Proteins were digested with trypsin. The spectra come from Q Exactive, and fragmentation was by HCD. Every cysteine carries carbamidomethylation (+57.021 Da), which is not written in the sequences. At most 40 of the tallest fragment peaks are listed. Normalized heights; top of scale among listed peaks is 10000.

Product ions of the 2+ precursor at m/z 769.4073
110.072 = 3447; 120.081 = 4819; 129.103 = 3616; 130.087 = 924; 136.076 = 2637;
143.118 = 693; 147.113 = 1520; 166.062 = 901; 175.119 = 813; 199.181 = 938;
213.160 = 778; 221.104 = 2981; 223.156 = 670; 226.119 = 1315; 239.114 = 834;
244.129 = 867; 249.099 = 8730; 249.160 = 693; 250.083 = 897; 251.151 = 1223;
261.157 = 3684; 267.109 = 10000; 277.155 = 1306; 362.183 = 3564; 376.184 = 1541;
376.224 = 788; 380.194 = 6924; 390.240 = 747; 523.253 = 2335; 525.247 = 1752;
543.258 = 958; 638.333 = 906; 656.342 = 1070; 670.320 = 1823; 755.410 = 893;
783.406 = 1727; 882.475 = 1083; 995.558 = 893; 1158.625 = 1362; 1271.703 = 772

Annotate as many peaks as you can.
267.109: b2, 249.099: b2-H2O, 380.194: b3, 120.081: imm(F), 261.157: y2, 129.103: y1-H2O, 362.183: b3-H2O, 110.072: imm(H), 136.076: imm(Y), 523.253: y4, 670.320: y5, 525.247: b4-H2O, 783.406: y6, 376.184: y3, 147.113: y1, 1158.625: y9, 277.155: int LY, 251.151: int HL, 882.475: y7, 656.342: b5, 543.258: b4, 130.087: y1-NH3, 638.333: b5-H2O, 755.410: b6, 995.558: y8, 244.129: y2-NH3, 239.114: a2, 376.224: int YLV, 213.160: int LV, 1271.703: y10, 390.240: int LYL, 249.160: int LY-CO, 223.156: int HL-CO

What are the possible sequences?
EHLYLVLFFDNK 99%

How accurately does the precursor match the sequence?
Computed m/z 769.4061, giving +1.5 ppm error.

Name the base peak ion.
m/z 267.109 is identified as b2, representing the first 2 residues (EH), charge 1+.

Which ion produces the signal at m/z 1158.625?
That peak, m/z 1158.625, is y9: the last 9 residues (YLVLFFDNK), charge 1+.